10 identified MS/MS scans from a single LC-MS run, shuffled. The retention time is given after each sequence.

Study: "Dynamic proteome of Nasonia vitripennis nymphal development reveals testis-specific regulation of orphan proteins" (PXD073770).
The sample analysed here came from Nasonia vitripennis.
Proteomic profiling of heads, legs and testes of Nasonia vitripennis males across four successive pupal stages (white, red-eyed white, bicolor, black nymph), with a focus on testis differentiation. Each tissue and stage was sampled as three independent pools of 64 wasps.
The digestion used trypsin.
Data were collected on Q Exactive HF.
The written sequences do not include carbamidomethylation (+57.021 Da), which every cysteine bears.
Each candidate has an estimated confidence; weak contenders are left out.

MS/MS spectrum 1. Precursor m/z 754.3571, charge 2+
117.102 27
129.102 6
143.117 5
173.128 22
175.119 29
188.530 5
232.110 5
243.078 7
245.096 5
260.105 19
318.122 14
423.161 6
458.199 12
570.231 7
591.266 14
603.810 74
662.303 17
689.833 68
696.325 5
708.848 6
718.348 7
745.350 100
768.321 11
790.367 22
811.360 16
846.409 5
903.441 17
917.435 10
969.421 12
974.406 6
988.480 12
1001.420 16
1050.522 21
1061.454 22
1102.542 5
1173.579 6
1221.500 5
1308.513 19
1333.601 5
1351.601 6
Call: EGDRFLQAANACR
Est. probability: 99%
Annotation: y1 175.119, y2-NH3 318.122, b4 458.199, y5 591.266, y10++ 603.810, y6 662.303, y12++ 689.833, b6 718.348, precursor-H2O++ 745.350, y7 790.367, b7 846.409, y8 903.441, b8 917.435, b9 988.480, y9 1050.522, b10 1102.542, b11 1173.579, b12 1333.601
Likely also present: SLSCSYDQETYR/2 at m/z 754.82, with y5 696.325, y6 811.360, y8 1061.454, y10 1308.513
tR = 34.3 min

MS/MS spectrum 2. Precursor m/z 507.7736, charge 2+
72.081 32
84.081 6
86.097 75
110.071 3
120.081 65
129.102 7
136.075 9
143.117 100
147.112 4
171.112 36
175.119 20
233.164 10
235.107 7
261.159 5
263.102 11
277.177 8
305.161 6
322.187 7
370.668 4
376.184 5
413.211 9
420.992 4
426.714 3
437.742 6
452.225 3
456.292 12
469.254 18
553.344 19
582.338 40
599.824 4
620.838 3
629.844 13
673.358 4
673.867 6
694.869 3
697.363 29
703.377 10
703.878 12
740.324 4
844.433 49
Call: AVFDLFFR
Est. probability: 99%
Annotation: Imm-V 72.081, Imm-L/I 86.097, Imm-F 120.081, a2 143.117, b2 171.112, y1 175.119, internal LF-CO 233.164, internal FD-CO 235.107, internal LF 261.159, internal FD 263.102, y2-NH3 305.161, y2 322.187, internal FDL 376.184, y3-NH3 452.225, y3 469.254, y4 582.338, y5 697.363, y6 844.433
tR = 85.2 min

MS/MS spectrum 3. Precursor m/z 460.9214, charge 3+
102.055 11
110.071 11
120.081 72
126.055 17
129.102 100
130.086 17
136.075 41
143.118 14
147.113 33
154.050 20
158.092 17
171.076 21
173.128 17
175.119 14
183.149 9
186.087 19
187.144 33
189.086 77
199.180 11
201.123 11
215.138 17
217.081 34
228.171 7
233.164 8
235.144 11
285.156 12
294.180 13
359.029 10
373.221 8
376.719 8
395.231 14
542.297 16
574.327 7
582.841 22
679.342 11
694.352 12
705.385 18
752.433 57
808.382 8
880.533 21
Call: SENAVKPIFTFK
Est. probability: 99%
Annotation: Imm-E 102.055, Imm-F 120.081, y1-H2O 129.102, y1-NH3 130.086, y1 147.113, internal NA-CO 158.092, internal NA 186.087, a2 189.086, b2 217.081, internal VK 228.171, internal NAV 285.156, y2 294.180, y6++ 376.719, y3 395.231, y4 542.297, y10-NH3++ 574.327, y10++ 582.841, y6 752.433, y7 880.533
tR = 52.6 min

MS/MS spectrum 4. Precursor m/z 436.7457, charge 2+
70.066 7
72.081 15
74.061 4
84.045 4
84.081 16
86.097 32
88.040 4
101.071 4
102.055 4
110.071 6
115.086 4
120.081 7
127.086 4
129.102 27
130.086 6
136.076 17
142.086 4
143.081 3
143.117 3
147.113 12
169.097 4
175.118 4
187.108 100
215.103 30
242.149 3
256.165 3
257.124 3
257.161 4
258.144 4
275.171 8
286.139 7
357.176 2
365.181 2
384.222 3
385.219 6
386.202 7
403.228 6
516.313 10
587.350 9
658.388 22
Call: DVAAIQQK
Est. probability: 99%
Annotation: Imm-V 72.081, Imm-Q-NH3 84.045, Imm-K-NH3 84.081, Imm-L/I 86.097, a1 88.040, Imm-Q 101.071, internal AA-CO 115.086, y1-H2O 129.102, y1-NH3 130.086, internal AA 143.081, y1 147.113, a2 187.108, b2 215.103, internal IQ 242.149, internal AAI 256.165, internal QQ 257.124, y2-H2O 257.161, a3 258.144, y2 275.171, b3 286.139, b4 357.176, internal AAIQ 384.222, y3-H2O 385.219, y3-NH3 386.202, y3 403.228, y4 516.313, y5 587.350, y6 658.388
tR = 19.8 min

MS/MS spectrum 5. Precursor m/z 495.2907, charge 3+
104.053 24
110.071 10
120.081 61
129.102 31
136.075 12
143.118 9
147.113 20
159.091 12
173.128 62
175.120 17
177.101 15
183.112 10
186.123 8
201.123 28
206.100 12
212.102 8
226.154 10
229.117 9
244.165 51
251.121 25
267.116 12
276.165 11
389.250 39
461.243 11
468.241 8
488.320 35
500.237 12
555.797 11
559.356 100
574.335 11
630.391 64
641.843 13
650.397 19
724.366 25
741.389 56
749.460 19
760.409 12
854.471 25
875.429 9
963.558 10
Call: KVNVEGNIAAVLTR
Est. probability: 99%
Annotation: y1 175.120, y3-H2O++ 186.123, internal VE-CO 201.123, internal VE 229.117, y2 276.165, y3 389.250, y4 488.320, y5 559.356, y6 630.391, b7-NH3 724.366, b7 741.389, b8 854.471
tR = 57.4 min

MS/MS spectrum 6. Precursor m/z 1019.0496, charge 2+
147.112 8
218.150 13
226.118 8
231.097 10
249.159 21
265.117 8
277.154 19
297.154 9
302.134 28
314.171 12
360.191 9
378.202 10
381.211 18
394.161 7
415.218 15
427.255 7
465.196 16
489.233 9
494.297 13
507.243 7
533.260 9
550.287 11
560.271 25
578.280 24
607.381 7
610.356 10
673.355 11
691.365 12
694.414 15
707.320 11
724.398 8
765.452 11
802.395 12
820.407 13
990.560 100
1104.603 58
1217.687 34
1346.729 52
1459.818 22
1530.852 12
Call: LYTEAIELNPQASLLYAK
Est. probability: 99%
Annotation: y1 147.112, y2 218.150, internal PQ 226.118, internal TE 231.097, a2 249.159, internal YT 265.117, b2 277.154, internal PQA 297.154, internal TEA 302.134, internal EAI 314.171, b3-H2O 360.191, b3 378.202, y3 381.211, internal YTE 394.161, internal TEAI 415.218, internal AIEL 427.255, internal YTEA 465.196, b4-H2O 489.233, y4 494.297, b4 507.243, a5 550.287, b5-H2O 560.271, b5 578.280, y5 607.381, internal PQASLL 610.356, b6-H2O 673.355, b6 691.365, y6 694.414, y7 765.452, b7-H2O 802.395, b7 820.407, y9 990.560, y10 1104.603, y11 1217.687, y12 1346.729, y13 1459.818, y14 1530.852
tR = 80.9 min

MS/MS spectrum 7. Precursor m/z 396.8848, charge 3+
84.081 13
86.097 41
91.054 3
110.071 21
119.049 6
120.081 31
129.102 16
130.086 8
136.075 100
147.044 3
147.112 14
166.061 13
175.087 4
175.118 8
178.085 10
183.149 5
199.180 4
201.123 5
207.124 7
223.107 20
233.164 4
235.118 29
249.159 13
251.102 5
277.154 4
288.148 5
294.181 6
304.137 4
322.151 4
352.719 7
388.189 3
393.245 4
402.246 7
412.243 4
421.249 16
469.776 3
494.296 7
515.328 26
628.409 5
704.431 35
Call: YSPHPISLFK
Est. probability: 99%
Annotation: Imm-K-NH3 84.081, Imm-L/I 86.097, Imm-H 110.071, Imm-F 120.081, y1-H2O 129.102, y1-NH3 130.086, Imm-Y 136.075, y1 147.112, internal IS 201.123, internal PH-CO 207.124, a2 223.107, internal PH 235.118, b2 251.102, y2-NH3 277.154, y2 294.181, internal SPH-H2O 304.137, internal SPH 322.151, y6++ 352.719, y7-H2O++ 412.243, y7++ 421.249, y8++ 469.776, y4 494.296, y6 704.431
tR = 48.5 min

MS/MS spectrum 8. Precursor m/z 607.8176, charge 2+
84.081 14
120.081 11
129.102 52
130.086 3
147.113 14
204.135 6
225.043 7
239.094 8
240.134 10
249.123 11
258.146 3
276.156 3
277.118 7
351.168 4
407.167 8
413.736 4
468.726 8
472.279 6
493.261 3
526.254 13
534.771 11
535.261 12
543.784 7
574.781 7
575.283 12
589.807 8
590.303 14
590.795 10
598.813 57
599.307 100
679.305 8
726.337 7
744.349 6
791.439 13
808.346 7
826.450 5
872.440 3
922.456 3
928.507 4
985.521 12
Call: QTGHYRPVEK
Est. probability: 99%
Annotation: Imm-K-NH3 84.081, y1-H2O 129.102, y1-NH3 130.086, y1 147.113, y2-H2O 258.146, y2 276.156, b4-NH3 407.167, y4 472.279, y8++ 493.261, b9-NH3++ 526.254, b9++ 534.771, y9++ 543.784, precursor-H2O++ 598.813, precursor-NH3++ 599.307, b6-NH3 726.337, y6 791.439, b8-NH3 922.456, y7 928.507, y8 985.521
tR = 7.8 min

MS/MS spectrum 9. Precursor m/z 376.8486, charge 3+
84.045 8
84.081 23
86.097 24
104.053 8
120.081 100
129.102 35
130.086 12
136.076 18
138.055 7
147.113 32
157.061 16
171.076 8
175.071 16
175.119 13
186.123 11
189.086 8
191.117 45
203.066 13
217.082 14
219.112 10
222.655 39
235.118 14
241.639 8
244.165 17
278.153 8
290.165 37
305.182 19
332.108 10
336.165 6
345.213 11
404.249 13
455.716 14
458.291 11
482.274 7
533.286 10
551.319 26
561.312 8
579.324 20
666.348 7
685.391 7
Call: AFTDDPHTPK
Est. probability: 99%
Annotation: Imm-K-NH3 84.081, Imm-F 120.081, y1-H2O 129.102, y1-NH3 130.086, y1 147.113, internal TD-CO 189.086, a2 191.117, internal TD 217.082, b2 219.112, internal PH 235.118, y4++ 241.639, y2 244.165, y5++ 290.165, internal TDD 332.108, internal PHT 336.165, y3 345.213, y8++ 455.716, y4 482.274, y5-H2O 561.312, y5 579.324
tR = 19.2 min

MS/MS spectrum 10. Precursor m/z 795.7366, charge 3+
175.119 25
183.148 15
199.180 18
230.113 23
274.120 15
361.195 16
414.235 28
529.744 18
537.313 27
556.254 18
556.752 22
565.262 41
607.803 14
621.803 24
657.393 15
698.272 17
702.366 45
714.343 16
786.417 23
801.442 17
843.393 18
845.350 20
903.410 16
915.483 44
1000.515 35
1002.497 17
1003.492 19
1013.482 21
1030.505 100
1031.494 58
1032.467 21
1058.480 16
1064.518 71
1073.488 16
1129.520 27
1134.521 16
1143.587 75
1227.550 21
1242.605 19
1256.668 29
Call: RKNDAEESQALLDNVNNLWR
Est. probability: 99%
Annotation: y1 175.119, y2 361.195, b9++ 529.744, b10-H2O++ 556.254, b10-NH3++ 556.752, b10++ 565.262, b11++ 621.803, y5 702.366, b6 714.343, y6 801.442, b7 843.393, y7 915.483, y8-NH3 1013.482, y8 1030.505, b9 1058.480, b10 1129.520, y9 1143.587, b11 1242.605, y10 1256.668
tR = 68.2 min